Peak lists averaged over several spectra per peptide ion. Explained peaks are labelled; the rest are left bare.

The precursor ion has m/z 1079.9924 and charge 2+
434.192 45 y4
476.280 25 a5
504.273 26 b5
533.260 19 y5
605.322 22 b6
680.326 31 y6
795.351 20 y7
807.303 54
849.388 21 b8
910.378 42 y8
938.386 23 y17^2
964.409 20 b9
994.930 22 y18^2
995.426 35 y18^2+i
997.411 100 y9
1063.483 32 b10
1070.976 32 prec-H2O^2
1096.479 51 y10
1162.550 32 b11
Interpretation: GILGYTDEDVVSN[+0.9840]DFVGDSR [0.99]
Modifications: deamidation on N13
Molecular formula: C92H139N23O37
Share of listed intensity explained: 92%

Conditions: The sample is from Zea mays. Fragmented using CID.